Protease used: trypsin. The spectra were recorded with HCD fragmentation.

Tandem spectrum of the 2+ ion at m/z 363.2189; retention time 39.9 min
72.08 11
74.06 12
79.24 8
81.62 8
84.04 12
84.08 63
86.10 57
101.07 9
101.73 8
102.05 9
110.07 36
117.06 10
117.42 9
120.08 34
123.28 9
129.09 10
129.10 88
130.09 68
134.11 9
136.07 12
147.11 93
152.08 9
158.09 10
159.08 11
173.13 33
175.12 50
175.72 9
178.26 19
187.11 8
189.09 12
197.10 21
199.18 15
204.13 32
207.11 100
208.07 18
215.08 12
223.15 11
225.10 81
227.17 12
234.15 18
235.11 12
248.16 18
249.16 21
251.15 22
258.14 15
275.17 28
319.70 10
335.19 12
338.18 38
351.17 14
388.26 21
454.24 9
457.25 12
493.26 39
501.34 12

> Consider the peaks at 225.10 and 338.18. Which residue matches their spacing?
Gap of 113.08 observed, consistent with residue mass 113.08 for leucine or isoleucine (L/I).

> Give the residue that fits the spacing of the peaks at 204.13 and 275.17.
The spacing comes out at 71.04. That corresponds to alanine (A), residue mass 71.04.

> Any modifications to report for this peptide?
Modifications to report: none.

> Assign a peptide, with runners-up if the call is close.
SHILAGK
How sure: confident, 99%

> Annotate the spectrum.
- 147.11: y1
- 204.13: y2
- 275.17: y3
- 388.26: y4
- 501.34: y5
- 319.70: y6++
- 225.10: b2
- 338.18: b3
- 129.10: y1-H2O
- 130.09: y1-NH3
- 187.11: y2-NH3
- 258.14: y3-NH3
- 197.10: a2
- 84.08: Imm-K-NH3
- 86.10: Imm-L/I
- 110.07: Imm-H